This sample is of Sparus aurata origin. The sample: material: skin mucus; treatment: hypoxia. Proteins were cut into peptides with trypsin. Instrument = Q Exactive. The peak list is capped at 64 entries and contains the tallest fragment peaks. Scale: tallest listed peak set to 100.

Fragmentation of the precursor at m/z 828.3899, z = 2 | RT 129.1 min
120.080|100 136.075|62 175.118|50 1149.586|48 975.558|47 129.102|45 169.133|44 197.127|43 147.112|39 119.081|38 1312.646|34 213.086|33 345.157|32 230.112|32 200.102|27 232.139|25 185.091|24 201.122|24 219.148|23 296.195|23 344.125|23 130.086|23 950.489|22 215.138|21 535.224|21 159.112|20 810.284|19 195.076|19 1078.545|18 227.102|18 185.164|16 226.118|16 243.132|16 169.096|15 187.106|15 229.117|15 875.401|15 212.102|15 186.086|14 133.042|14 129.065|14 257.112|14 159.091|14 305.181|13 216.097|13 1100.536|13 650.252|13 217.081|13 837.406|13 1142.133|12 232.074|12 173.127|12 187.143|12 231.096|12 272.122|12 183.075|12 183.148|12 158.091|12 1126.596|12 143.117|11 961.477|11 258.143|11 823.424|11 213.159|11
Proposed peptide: DPMYAQLEEQYLR
Certainty: 0.99
Other candidates: none in contention
Matched intensity: 25% | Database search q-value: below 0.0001 | Protein's organism: Sparus aurata | Observed mass: 1654.765 Da
Annotation: 136.075 -> immonium Y; 158.091 -> y1-NH3; 175.118 -> y1; 185.091 -> a2; 195.076 -> b2-H2O; 213.086 -> b2; 344.125 -> b3; 837.406 -> y6; 950.489 -> y7; 1078.545 -> y8; 1149.586 -> y9; 1312.646 -> y10